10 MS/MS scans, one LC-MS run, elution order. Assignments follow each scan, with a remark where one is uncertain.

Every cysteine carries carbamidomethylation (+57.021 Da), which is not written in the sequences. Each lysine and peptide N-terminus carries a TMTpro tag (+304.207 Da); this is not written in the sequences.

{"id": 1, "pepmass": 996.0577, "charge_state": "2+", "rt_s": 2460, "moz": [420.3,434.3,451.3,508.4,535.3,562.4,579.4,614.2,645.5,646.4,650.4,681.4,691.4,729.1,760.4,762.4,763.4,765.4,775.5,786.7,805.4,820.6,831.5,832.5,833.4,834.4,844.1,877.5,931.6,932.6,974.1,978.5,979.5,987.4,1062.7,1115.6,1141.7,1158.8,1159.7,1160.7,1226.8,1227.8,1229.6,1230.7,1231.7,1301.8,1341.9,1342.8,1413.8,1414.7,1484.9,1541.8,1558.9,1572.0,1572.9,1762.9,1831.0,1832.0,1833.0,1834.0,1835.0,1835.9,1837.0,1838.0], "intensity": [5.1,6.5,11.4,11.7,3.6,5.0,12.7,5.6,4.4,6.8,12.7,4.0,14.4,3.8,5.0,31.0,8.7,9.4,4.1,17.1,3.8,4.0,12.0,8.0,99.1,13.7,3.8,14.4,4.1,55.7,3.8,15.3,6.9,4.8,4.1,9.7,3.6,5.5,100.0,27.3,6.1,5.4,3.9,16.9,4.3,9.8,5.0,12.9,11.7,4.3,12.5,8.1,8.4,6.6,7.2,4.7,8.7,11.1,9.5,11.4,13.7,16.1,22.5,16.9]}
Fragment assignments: y1 +K at 451.3, y3 +TE at 681.4, y5 +KL at 1226.8, y5²⁺ at 614.2, y6 +D at 1341.9, y7²⁺ +D at 729.1, y8 +D at 1572.0, y8²⁺ at 786.7, b1 +N[+0.9840] at 420.3, b2 +D at 535.3, b3 +D at 650.4, b4 +D at 765.4, y1-NH3 at 434.3, y2-H2O at 562.4, y5 isotope at 1227.8, y8 isotope at 1572.9
Peptide: N[+0.9840]DDDKLTEK [low, 60%] or none of these [low, 40%]

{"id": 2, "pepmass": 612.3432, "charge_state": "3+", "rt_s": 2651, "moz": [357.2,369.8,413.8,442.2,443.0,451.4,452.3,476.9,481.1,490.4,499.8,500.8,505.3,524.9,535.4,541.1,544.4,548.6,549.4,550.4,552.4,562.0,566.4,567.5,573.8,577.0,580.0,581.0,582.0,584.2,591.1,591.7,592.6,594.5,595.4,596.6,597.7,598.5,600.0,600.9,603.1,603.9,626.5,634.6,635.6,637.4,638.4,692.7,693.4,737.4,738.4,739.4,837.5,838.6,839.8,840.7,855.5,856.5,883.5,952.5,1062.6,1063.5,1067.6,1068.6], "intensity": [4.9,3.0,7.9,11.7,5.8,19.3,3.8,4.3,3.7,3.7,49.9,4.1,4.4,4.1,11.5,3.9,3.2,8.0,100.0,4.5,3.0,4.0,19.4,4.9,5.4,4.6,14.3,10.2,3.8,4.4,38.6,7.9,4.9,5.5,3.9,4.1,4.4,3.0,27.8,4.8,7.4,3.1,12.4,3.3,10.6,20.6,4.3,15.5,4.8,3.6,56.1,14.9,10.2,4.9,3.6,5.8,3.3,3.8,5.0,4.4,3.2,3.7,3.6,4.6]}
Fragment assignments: y1 +K at 451.4, y2 +D at 566.4, y3 +A at 637.4, y4 +T at 738.4, y5 +V at 837.5, y6 +N[+0.9840] at 952.5, y6²⁺ at 476.9, y7²⁺ +G at 505.3, b6 at 883.5, b7²⁺ +N[+0.9840] at 499.8, b8²⁺ +V at 549.4, b9²⁺ +T at 600.0, b10²⁺ +A at 635.6, b11²⁺ +D at 692.7, b9-H2O²⁺ at 591.1, b10-H2O²⁺ at 626.5, b1 or b6²⁺ at 442.2, y1 isotope at 452.3, y2 isotope at 567.5, y3 isotope at 638.4, y4 isotope at 739.4, y5 isotope at 838.6
Peptide: HVGDLGN[+0.9840]VTADK [very high, 98%]

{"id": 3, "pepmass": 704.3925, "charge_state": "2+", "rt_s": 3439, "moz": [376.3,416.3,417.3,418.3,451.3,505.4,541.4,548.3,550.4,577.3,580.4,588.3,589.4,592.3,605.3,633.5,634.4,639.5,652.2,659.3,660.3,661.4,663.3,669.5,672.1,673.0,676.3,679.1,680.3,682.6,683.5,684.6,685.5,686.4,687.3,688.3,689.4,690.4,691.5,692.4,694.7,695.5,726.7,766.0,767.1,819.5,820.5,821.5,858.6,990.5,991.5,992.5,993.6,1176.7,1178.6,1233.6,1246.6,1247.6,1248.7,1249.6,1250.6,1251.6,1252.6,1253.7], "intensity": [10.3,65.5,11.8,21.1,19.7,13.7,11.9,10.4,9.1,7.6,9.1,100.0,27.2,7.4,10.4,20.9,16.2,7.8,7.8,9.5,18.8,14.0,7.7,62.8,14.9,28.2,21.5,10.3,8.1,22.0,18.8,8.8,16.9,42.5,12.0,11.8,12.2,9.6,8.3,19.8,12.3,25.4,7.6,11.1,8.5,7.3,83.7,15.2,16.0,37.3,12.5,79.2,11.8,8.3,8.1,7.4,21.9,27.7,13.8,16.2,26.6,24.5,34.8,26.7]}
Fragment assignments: y4 at 416.3, y6 +GD at 588.3, y10 at 990.5, b1 +L at 418.3, b2 +S at 505.4, b3 +S at 592.3, b5 +LD at 820.5, b7 +GD at 992.5, b9 +LA at 1176.7, b10 +G at 1233.6, parent-H2O²⁺ at 695.5, y4 isotope at 417.3, y6 isotope at 589.4, b5 isotope at 821.5, y10 isotope at 991.5, b7 isotope at 993.6
Peptide: LSSLDGDLAGR [very high, 99%]
Cleavage: one end was not made by the enzyme

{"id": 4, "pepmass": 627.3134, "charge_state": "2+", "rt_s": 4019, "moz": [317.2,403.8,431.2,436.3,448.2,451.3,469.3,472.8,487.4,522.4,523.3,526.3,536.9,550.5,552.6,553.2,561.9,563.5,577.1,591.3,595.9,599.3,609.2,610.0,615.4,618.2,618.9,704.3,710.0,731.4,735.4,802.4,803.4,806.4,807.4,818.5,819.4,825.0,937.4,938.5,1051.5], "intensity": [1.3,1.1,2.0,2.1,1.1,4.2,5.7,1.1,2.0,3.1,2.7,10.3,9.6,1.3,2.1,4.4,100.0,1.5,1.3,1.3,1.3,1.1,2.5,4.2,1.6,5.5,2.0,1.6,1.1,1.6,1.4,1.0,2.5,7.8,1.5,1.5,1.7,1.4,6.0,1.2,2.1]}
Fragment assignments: b1 +M at 436.3, b2 +S at 523.3, b5 +PDA at 806.4, b6 +M at 937.4, b7 +N at 1051.5, b5 isotope at 807.4, b6 isotope at 938.5
Peptide: MSPDAMNAL [high, 90%]
Cleavage: one end was not made by the enzyme

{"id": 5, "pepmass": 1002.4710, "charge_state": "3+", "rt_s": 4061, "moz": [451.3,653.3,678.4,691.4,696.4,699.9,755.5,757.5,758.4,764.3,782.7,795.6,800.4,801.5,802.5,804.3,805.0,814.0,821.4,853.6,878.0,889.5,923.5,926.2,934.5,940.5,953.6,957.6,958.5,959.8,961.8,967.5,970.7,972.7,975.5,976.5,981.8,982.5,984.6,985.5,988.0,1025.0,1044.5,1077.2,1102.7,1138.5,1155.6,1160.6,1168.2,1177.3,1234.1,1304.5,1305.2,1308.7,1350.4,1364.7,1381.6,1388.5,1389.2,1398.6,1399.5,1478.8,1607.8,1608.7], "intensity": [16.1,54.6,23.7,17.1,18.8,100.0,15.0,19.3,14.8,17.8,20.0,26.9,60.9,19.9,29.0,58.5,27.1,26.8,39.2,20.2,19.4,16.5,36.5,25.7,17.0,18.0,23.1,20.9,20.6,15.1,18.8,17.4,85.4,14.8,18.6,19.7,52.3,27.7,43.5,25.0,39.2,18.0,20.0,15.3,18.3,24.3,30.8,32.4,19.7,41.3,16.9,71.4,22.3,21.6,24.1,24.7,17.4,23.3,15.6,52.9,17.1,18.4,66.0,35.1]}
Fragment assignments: y7 at 653.3, y8 +F at 800.4, y9 +R[+0.9840] at 957.6, y10 +S at 1044.5, y13 +PEQ at 1398.6, y13²⁺ at 699.9, y14²⁺ +E at 764.3, y15²⁺ +N at 821.4, y17²⁺ +GF at 923.5, y20²⁺ +SGY at 1077.2, y21²⁺ +R[+0.9840] at 1155.6, b3 +DLY at 696.4, b4 +R[+0.9840] at 853.6, b5 +S at 940.5, b7 +GY at 1160.6, b9 +GF at 1364.7, b10 +N at 1478.8, b11 +E at 1607.8, b14²⁺ +PEQ at 981.8, b17²⁺ +SR[+0.9840]F at 1177.3, b19²⁺ +GG at 1234.1, y13-NH3 at 1381.6, y14-H2O²⁺ at 755.5, b3-H2O at 678.4, b14-H2O²⁺ at 972.7, b17-H2O²⁺ at 1168.2, b18³⁺ or b11²⁺ at 804.3, y8 isotope at 801.5, y13 isotope at 1399.5, b11 isotope at 1608.7
Peptide: DLYR[+0.9840]SGYGFNEPEQSR[+0.9840]FGGSYGGR [high, 95%]

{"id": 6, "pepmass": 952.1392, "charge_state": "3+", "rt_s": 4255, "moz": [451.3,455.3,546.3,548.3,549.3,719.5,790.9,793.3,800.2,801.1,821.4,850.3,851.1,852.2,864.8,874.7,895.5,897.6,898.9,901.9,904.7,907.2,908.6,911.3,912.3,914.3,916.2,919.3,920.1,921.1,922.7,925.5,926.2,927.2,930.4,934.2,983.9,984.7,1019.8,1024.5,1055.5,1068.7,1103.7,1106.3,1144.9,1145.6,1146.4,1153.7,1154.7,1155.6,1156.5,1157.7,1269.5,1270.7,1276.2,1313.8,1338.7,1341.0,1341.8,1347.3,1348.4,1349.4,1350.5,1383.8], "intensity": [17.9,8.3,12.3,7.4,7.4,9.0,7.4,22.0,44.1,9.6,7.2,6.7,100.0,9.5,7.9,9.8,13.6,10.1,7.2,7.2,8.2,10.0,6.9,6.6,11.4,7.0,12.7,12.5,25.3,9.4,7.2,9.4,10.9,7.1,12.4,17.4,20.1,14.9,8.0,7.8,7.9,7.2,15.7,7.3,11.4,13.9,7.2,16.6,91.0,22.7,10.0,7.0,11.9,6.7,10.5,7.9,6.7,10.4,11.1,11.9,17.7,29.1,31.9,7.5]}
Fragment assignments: y4 at 546.3, y7 +SYD at 911.3, y9 +GW at 1154.7, y10 +N[+0.9840] at 1269.5, y12²⁺ +EK at 916.2, y15²⁺ +SFA at 1068.7, b4 at 719.5, b7 +SFA at 1024.5, b10²⁺ +EKN[+0.9840] at 851.1, b17²⁺ at 1276.2, b18²⁺ +E at 1341.0, y12-H2O²⁺ at 907.2, a6 at 925.5, b8 or y17²⁺ at 1153.7, y9 isotope at 1155.6, y10 isotope at 1270.7
Peptide: EDAVSFAEKN[+0.9840]GWSYDIEER [very low, 30%] or none of these [moderate, 70%]

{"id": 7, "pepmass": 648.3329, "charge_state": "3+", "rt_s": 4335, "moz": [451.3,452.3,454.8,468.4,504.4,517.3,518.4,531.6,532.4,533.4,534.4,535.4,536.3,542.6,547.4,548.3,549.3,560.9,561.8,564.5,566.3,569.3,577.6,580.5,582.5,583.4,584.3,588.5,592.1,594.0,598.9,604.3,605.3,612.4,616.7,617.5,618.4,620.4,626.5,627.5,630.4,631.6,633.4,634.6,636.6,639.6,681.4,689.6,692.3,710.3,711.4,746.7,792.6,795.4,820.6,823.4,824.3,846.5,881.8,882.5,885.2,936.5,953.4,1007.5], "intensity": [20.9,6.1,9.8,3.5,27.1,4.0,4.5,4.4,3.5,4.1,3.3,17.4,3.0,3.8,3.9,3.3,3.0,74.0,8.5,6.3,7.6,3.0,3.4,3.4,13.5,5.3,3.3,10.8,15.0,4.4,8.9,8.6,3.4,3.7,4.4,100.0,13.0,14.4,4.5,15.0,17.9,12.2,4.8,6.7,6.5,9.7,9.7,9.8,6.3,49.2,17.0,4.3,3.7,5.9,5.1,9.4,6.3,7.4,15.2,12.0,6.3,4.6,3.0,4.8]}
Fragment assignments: y3 +FER at 451.3, y4 +D at 566.3, y6 +GS at 710.3, y7 +L at 823.4, y8 +I at 936.5, y9²⁺ +V at 518.4, b5 at 795.4, b7 +IV at 1007.5, b7²⁺ at 504.4, b8²⁺ +I at 560.9, b9²⁺ +L at 617.5, b11²⁺ +GS at 689.6, y3 isotope at 452.3, y6 isotope at 711.4, y7 isotope at 824.3
Peptide: ASGCDIVILGSDFER [high, 90%]
Cleavage: one end was not made by the enzyme

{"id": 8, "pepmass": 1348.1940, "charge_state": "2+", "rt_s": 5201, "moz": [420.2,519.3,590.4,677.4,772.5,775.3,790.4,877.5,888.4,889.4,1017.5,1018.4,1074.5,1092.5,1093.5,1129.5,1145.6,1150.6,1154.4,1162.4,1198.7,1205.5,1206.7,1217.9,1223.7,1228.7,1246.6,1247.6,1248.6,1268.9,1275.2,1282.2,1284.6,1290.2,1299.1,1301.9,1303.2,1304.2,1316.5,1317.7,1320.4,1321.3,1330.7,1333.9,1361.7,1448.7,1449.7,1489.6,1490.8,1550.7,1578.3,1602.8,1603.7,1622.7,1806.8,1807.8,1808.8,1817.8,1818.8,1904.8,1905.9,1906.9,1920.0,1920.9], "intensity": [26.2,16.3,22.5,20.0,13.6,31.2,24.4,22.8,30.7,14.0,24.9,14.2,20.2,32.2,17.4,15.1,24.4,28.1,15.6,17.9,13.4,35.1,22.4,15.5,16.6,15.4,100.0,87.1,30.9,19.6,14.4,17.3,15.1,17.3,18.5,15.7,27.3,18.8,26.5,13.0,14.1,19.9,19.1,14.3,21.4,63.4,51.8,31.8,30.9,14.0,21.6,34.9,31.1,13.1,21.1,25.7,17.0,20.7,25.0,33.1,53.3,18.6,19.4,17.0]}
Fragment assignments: y6 at 775.3, y7 +L at 888.4, y8 +E at 1017.5, y9 +Q at 1145.6, y10 +T at 1246.6, y11 +D at 1361.7, y12 +Q at 1489.6, y13 +L at 1602.8, y15 +SQ at 1817.8, y16 +S at 1904.8, b1 +D at 420.2, b2 +V at 519.3, b3 +A at 590.4, b4 +S at 677.4, b5 +L at 790.4, b6 +S at 877.5, b8 +SQ at 1092.5, b9 +L at 1205.5, b11 +QD at 1448.7, b14 +TQE at 1806.8, b15 +L at 1920.0, b5-H2O at 772.5, b8-H2O at 1074.5, y7 isotope at 889.4, y8 isotope at 1018.4, b8 isotope at 1093.5, b9 isotope at 1206.7, y10 isotope at 1247.6, b11 isotope at 1449.7, y12 isotope at 1490.8, y13 isotope at 1603.7, b14 isotope at 1807.8, y15 isotope at 1818.8, b15 isotope at 1920.9
Peptide: DVASLSSQLQDTQELLQEETR as its M+1 isotope [very high, 99%]

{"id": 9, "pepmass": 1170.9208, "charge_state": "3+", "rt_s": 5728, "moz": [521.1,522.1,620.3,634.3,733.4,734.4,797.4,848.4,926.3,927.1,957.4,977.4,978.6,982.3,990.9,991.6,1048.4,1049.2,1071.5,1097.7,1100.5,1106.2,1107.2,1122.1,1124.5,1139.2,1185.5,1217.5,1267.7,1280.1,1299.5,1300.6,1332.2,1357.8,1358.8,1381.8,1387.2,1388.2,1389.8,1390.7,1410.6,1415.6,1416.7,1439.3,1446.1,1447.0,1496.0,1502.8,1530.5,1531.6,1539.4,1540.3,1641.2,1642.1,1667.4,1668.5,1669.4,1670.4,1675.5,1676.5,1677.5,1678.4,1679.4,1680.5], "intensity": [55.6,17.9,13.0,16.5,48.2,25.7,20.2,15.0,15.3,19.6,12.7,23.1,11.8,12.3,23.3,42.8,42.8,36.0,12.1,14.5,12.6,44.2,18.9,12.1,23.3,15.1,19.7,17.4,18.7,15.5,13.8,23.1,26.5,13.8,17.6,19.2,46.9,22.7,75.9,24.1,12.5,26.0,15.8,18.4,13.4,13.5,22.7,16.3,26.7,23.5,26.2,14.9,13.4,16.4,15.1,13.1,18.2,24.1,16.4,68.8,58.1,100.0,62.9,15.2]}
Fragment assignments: y5 at 620.3, y6 +I at 733.4, y7 +D at 848.4, y8 +E at 977.4, y13²⁺ at 926.3, y14²⁺ +E at 990.9, y15²⁺ +D at 1048.4, y16²⁺ +D at 1106.2, y20²⁺ at 1357.8, y21²⁺ +Y at 1439.3, y23²⁺ +TV at 1539.4, b3 +ETV at 634.3, b4 +Y at 797.4, b5 +C at 957.4, b7 +LN[+0.9840] at 1185.5, b8 +D at 1300.6, b9 +D at 1415.6, b10 +D at 1530.5, b16²⁺ at 1267.7, b17²⁺ +E at 1332.2, b18²⁺ +D at 1389.8, b19²⁺ +I at 1446.1, b20²⁺ +I at 1502.8, y6 isotope at 734.4, b9 isotope at 1416.7, b10 isotope at 1531.6
Peptide: ETVYCLN[+0.9840]DDDETEVLKEDIIQGFR [high, 90%]

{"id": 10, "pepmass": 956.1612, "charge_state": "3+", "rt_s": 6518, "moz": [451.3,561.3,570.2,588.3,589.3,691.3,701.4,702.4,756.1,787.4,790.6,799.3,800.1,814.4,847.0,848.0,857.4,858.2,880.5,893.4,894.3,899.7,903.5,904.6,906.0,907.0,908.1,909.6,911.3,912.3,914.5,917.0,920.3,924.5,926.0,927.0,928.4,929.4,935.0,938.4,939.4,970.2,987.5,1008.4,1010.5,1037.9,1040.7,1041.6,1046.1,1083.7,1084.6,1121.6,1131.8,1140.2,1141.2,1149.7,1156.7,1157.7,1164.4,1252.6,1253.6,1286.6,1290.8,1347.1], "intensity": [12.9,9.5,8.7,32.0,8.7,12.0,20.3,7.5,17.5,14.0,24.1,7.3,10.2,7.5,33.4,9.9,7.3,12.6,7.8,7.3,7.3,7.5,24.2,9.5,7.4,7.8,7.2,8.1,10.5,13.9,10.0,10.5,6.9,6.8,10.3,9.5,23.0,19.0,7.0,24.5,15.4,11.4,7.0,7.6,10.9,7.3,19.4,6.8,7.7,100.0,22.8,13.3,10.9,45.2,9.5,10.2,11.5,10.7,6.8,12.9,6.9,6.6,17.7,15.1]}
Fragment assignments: y5 at 588.3, y6 +L at 701.4, y7 +L at 814.4, y8 +N at 928.4, y10 +DI at 1156.7, b7 at 1008.4, b8 +L at 1121.6, b9 +M at 1252.6, b11²⁺ +EE at 756.1, b15²⁺ at 970.2, b17²⁺ +NL at 1083.7, b18²⁺ +L at 1140.2, y5-H2O at 570.2, b12-H2O²⁺ at 790.6, b13-H2O²⁺ at 847.0, y5 isotope at 589.3, y6 isotope at 702.4, y10 isotope at 1157.7, b9 isotope at 1253.6
Peptide: TSGDTLELMEESLDINLLNN[+0.9840]AIR [low, 50%] or TSGDTLELMEESLDINLLN[+0.9840]NAIR [very low, 35%] or none of these [very low, 15%]
These differ only in where the modification sits.

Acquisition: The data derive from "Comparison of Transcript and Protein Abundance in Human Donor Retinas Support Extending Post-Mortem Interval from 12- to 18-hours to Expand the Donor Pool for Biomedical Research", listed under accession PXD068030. Source organism: Homo sapiens. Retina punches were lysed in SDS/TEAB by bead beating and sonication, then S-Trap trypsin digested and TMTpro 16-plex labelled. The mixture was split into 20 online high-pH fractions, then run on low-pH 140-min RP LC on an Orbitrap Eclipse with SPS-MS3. The protease here was trypsin. Instrument = Orbitrap Eclipse; fragmentation = CID. Fragment m/z values are accurate only to about 0.5.